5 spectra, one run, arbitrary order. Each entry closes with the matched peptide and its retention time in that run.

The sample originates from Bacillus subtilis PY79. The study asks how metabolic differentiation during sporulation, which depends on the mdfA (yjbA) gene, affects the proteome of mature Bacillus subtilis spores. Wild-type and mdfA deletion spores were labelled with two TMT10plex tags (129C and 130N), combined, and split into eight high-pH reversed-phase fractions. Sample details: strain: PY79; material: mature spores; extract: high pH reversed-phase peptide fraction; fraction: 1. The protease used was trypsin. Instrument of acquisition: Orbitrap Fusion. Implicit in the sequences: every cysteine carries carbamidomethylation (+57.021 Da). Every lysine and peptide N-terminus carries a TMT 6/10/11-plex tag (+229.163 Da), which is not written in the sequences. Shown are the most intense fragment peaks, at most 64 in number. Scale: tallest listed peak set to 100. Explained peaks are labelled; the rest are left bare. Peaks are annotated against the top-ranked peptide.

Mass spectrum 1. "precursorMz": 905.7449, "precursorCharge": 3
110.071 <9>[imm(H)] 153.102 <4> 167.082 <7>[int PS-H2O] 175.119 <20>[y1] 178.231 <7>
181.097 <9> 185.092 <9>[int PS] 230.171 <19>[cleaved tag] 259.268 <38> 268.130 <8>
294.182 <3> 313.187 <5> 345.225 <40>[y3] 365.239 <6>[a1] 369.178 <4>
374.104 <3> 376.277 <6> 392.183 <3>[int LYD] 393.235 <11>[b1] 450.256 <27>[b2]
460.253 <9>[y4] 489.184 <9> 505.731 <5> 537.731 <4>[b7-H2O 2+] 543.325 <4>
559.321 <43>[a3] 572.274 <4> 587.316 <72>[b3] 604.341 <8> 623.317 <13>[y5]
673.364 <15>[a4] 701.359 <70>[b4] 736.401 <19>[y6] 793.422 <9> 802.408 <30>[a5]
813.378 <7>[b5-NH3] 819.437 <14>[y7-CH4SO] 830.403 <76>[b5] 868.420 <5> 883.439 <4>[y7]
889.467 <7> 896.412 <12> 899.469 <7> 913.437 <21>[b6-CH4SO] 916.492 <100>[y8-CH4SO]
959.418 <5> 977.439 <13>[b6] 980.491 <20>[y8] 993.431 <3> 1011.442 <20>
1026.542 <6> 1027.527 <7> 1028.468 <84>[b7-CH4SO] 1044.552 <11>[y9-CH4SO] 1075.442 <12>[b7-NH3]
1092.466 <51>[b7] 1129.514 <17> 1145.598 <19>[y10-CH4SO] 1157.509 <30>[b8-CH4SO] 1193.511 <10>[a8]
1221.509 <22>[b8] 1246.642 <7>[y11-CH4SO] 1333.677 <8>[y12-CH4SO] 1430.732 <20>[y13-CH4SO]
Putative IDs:
1. YGHNEM[Oxidation]DEPSTTQPM[Oxidation]LYDAVR - 99%
Eluted at 43.6 min

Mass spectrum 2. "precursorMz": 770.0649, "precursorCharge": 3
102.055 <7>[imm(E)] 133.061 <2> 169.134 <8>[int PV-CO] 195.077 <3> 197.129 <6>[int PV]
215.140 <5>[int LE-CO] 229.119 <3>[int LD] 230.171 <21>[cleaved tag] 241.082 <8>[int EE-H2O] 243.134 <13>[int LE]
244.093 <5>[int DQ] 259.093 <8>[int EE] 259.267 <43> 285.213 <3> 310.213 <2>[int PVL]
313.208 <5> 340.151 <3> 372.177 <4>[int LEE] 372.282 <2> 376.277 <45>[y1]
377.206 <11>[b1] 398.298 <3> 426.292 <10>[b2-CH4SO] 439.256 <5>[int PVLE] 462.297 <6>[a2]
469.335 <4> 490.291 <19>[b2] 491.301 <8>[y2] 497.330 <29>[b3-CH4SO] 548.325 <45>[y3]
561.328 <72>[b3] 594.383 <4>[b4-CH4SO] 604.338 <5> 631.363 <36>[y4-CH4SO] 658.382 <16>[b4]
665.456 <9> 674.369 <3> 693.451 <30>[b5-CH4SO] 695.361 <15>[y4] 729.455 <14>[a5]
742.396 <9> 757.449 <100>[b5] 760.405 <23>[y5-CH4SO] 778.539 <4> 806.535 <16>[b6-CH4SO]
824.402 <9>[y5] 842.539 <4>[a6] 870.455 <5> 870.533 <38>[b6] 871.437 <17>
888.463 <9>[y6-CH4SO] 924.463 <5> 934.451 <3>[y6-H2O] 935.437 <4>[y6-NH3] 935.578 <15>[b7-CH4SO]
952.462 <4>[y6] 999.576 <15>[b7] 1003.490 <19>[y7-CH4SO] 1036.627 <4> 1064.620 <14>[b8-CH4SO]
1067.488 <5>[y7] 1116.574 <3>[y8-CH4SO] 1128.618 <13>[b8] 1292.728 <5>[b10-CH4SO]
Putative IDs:
1. M[Oxidation]IAPVLEELDQEM[Oxidation]GDK - 99%
Eluted at 80.3 min

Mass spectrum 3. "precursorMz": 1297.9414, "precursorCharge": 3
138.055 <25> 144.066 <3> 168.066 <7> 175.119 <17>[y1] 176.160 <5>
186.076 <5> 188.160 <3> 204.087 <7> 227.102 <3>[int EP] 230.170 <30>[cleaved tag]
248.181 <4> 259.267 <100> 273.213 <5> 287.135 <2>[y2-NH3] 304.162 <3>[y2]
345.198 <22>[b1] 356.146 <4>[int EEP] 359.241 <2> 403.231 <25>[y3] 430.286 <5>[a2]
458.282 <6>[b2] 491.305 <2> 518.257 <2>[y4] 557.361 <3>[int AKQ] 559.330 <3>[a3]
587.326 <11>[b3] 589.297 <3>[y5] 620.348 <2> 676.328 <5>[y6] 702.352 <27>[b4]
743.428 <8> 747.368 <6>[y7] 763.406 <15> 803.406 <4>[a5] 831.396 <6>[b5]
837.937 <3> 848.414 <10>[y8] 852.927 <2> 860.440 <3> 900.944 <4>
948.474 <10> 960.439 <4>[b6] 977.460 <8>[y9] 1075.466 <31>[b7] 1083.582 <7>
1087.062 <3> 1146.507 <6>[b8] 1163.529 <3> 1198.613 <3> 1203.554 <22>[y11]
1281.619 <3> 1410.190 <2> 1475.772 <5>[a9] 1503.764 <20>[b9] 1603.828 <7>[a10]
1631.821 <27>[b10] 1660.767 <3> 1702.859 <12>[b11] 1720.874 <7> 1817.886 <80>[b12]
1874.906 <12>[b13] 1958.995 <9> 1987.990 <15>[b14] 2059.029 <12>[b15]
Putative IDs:
1. DLEDEEDAKQADGLALSGDEEPEETASADVER - 99%
Eluted at 59.1 min

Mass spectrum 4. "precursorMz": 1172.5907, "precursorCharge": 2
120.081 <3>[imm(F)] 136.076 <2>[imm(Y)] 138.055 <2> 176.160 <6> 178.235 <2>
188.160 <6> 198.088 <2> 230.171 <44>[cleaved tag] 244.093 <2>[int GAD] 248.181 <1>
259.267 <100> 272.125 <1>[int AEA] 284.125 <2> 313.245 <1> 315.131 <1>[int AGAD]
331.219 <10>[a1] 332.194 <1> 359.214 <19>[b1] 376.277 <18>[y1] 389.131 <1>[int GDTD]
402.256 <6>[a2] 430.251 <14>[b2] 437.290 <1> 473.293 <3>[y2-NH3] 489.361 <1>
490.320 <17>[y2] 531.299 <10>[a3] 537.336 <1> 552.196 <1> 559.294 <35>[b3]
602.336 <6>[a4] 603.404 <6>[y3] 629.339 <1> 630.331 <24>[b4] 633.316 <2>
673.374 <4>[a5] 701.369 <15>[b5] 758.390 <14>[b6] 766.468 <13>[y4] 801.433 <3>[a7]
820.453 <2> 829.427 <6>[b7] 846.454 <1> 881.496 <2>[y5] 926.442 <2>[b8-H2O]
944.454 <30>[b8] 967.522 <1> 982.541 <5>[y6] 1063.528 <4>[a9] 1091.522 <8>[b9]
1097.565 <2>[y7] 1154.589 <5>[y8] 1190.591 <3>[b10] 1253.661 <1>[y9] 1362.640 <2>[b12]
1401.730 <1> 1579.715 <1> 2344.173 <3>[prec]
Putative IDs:
1. EAEAAGADFVGDTDYINK - 99%
Eluted at 63.8 min

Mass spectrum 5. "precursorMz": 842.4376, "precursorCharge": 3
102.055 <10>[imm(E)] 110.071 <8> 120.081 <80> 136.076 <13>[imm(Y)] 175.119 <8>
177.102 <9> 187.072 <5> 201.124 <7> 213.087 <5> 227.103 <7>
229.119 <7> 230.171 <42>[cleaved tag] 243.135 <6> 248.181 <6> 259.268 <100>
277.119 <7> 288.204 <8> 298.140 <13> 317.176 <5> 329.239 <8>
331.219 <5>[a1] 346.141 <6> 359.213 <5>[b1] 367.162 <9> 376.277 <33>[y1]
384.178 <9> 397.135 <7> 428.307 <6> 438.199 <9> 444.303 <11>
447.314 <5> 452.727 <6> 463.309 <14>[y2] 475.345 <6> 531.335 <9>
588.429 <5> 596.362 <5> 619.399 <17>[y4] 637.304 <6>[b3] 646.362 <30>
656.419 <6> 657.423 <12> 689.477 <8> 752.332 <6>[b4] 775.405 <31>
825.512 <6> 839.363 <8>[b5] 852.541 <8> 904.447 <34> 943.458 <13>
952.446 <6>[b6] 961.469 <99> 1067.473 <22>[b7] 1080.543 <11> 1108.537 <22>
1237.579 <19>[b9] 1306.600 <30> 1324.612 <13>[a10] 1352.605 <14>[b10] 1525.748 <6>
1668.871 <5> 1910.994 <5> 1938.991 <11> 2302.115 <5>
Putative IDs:
1. EYDDSIDLGDIEALQGVSK - 99%
Eluted at 85.6 min